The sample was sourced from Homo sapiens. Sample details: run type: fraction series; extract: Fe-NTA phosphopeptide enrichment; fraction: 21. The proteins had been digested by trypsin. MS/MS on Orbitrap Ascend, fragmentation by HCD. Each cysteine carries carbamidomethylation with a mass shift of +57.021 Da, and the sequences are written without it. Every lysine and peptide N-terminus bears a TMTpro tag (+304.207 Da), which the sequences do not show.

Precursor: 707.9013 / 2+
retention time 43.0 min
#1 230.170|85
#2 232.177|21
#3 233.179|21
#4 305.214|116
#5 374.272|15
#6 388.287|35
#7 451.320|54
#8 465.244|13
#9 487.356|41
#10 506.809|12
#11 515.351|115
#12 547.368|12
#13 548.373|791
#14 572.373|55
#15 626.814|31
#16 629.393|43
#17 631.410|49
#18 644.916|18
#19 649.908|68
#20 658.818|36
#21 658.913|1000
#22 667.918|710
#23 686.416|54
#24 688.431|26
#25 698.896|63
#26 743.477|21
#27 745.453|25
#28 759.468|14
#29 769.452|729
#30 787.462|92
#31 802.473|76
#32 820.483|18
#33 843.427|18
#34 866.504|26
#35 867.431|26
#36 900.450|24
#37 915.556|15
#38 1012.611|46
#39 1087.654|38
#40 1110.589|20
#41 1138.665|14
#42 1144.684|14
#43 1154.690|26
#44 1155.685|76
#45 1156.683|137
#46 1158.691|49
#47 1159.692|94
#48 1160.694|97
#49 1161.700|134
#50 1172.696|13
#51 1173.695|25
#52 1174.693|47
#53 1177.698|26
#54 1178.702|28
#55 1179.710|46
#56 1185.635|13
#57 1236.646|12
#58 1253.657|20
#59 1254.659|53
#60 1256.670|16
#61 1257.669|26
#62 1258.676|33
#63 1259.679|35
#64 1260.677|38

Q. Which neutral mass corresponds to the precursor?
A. By the relation M = (m/z − 1.00728) × 2, M is 1413.788 Da.

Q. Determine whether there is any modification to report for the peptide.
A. Yes. To be listed: phosphorylation on T6.

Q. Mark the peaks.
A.
658.91 → prec-H3PO4++
548.37 → y2
769.45 → b6-H3PO4
305.21 → tag ion
515.35 → b2
802.47 → y6-H3PO4
698.90 → prec-H2O++
572.37 → b3
451.32 → y1
686.42 → b5
631.41 → y3-H3PO4
629.39 → b4
487.36 → a2
688.43 → y4-H3PO4
866.50 → b7-H3PO4
867.43 → b6
745.45 → y5-H3PO4
900.45 → y6
843.43 → y5
374.27 → a1
915.56 → y7-H3PO4

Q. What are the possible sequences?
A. PLGGGT(ph)PK (prob. 99%)